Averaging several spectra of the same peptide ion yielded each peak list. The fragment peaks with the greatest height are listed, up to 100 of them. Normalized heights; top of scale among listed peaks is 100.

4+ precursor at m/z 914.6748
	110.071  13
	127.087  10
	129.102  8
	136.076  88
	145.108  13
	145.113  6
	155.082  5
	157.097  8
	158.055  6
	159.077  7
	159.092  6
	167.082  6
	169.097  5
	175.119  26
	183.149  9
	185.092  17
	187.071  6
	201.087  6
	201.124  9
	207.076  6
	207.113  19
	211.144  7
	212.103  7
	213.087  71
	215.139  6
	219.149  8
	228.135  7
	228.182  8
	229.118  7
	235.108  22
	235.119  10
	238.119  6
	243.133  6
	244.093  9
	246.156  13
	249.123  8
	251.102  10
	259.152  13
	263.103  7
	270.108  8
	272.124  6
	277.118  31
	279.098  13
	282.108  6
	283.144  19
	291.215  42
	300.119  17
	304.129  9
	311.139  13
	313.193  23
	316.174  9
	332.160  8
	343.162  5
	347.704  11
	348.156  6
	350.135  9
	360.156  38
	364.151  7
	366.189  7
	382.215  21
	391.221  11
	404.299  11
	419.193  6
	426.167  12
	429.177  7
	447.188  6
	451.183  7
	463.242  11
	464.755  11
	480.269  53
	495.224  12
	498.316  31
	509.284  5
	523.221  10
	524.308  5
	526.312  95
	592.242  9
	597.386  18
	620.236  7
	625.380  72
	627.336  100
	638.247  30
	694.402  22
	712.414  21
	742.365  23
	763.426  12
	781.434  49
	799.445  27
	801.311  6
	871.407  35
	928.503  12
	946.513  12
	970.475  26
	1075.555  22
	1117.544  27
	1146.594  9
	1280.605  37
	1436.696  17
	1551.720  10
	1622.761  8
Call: [+144.1021]-NGPIVSSFEASPDFYDYADGVYFVEDFPHAR (prob. 99%)
Modifications: an iTRAQ 4-plex tag on the N-terminus; Chemical formula: C167[13C]3H231N38[15N]O52; Backbone bonds with an ion: 21 of 30; Species: Plasmodium falciparum; Order not fixed by the main ion series: P3-I4, S11-Y17, G20-V21, P28-H29
Assignments:
y1: 175.12
y2: 246.16
y4: 480.27
y5: 627.34
y6: 742.37
y7: 871.41
y8: 970.48
y9: 1117.54
y10: 1280.61
y12: 1436.70
y13: 1551.72
y14: 1622.76
b1: 259.15
b2: 316.17
b4: 526.31
b5: 625.38
b6: 712.41
b7: 799.45
b8: 946.51
b9: 1075.56
b10: 1146.59
y3-17: 366.19
y4-17: 463.24
b4-17: 509.28
b6-18: 694.40
b7-18: 781.43
b8-18: 928.50
a4: 498.32
a5: 597.39
internal GP-28: 127.09
internal GV-28: 129.10
internal GP: 155.08
internal GV: 157.10
internal AS: 159.08
internal SP-18: 167.08
internal PI-28: 183.15
internal SP: 185.09
internal AD: 187.07
internal EA: 201.09
internal VE-28: 201.12
internal SF-28: 207.11
internal PI: 211.14
internal PD: 213.09
internal VE: 229.12
internal SF: 235.11
internal PH: 235.12
internal ADG: 244.09
internal FE-28: 249.12
internal YD-28: 251.10
internal DF: 263.10
internal DGV: 272.12
internal FE: 277.12
internal YD: 279.10
internal SPD-18: 282.11
internal FY-28: 283.14
internal SPD: 300.12
internal FY: 311.14
internal ADGV: 343.16
internal FEA: 348.16
internal DYA: 350.14
internal PDF: 360.16
internal SFE: 364.15
internal DFY: 426.17
internal SPDF: 447.19
internal SSFE: 451.18
internal PDFY: 523.22
internal PDFYD: 638.25
internal PDFYDY: 801.31
immonium H: 110.07
immonium Y: 136.08
whole tag: 145.11

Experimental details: Species: Plasmodium falciparum. The fragmentation method was HCD.